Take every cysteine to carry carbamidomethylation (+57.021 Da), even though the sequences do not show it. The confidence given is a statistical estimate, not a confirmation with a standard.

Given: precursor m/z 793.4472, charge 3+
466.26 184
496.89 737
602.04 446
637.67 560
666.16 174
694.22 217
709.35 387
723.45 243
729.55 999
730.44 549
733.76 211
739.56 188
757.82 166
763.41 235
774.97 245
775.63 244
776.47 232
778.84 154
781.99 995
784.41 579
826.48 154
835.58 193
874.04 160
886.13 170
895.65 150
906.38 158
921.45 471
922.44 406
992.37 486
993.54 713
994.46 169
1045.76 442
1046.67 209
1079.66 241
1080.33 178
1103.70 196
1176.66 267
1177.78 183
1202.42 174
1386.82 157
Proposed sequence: LIVLNGPLTPSAPLPSVFQQMR
Confidence: 90%
Other possibilities: none in contention
Molecular formula: C109H180N28O29S | Monoisotopic mass: 2377.3192 Da | Precursor mass error: +0.3 ppm | Explained intensity: 42% | Bond coverage: 4 of 21 | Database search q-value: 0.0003 | Protein: AB hydrolase-1 domain-containing protein (KP509_31G023700, A0A8T2QWJ7) | Protein's organism: Ceratopteris richardii | Measured neutral mass: 2377.320 Da | Order taken from the database: L1-T9, P10-A12, P13-L14, P15-V17, F18-R22
Interpreted peaks: 496.89 y(8)^2+, 602.04 y(10)^2+, 637.67 y(11)^2+ or b(13)^2+, 694.22 b(14)^2+, 709.35 y(5), 729.55 y(13)^2+, 826.48 b(17)-H2O^2+, 835.58 b(17)^2+, 921.45 b(9), 992.37 y(8), 1176.66 b(12), 1177.78 b(12) isotope, 1202.42 y(10), 1386.82 b(14)

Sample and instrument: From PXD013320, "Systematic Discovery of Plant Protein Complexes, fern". The sample was sourced from Ceratopteris richardii. The sample: run type: fraction series; material: frond extract; extract: native extract, size exclusion chromatography. The proteins had been digested by trypsin. The experiment used Orbitrap Fusion as its mass spectrometer. Fragment tolerance: 0.5 m/z.